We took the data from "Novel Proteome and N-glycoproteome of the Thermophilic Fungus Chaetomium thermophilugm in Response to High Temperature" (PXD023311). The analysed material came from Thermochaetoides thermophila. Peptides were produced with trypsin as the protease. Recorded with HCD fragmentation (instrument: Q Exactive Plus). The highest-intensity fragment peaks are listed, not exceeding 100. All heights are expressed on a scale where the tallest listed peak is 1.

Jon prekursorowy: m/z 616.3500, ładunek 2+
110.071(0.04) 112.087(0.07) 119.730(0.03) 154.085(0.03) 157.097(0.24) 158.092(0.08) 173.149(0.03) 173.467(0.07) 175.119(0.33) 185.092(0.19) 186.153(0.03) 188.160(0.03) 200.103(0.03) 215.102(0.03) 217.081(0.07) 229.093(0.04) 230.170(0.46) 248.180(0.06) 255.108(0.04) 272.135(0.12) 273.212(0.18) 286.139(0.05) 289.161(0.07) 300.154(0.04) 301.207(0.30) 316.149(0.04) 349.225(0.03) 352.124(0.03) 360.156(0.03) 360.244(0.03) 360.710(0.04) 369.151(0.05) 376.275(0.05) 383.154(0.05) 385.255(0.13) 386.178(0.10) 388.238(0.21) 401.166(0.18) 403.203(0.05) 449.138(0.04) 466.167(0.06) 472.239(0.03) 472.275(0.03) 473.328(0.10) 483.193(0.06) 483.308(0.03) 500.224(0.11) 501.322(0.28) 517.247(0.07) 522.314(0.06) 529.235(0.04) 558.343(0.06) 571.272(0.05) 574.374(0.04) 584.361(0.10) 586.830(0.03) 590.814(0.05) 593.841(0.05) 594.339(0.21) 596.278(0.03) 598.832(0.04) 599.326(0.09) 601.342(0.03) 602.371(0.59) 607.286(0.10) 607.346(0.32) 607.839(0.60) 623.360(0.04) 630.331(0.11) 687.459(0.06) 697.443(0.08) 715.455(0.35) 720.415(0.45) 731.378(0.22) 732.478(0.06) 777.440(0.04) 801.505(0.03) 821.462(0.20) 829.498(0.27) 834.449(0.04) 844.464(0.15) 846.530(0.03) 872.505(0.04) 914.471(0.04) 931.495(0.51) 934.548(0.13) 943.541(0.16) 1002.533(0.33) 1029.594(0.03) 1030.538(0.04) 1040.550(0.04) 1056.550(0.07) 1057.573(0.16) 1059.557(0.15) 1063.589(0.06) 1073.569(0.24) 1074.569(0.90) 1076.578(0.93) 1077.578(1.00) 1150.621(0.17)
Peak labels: y1 175.119 | y2 289.161 | y3 403.203 | y4 517.247 | y5 630.331 | y6 731.378 | y7 844.464 | y8 931.495 | b1 301.207 | b2 388.238 | b3 501.322 | b4 602.371 | b5 715.455 | b6 829.498 | b7 943.541 | b8 1057.573 | y1-NH3 158.092 | y2-NH3 272.135 | y3-NH3 386.178 | y4-NH3 500.224 | y8-NH3 914.471 | b3-H2O 483.308 | b4-H2O 584.361 | b5-H2O 697.443 | b8-NH3 1040.550 | a1 273.212 | a2 360.244 | a3 473.328 | a4 574.374 | a5 687.459 | a6 801.505 | a8 1029.594 | parent-H2O++ 607.346 | parent-NH3++ 607.839 | int NN 229.093 | R-NH3 immonium 112.087 | whole tag 230.170
Candidate: (+229.16)-ASLTLNNNR, probability 99%
Modified residues: a TMT 6/10/11-plex tag on the N-terminus
Calculated monoisotopic mass: 1230.6883 Da
Mass error: -2.3 ppm
Intensity explained: 46%
Cleavages seen: 8 of 8
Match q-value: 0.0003
Source protein: Protein transport protein SEC31 (CTHT_0002660, G0RZE3)
Organism: Chaetomium thermophilum
Neutral mass: 1230.685 Da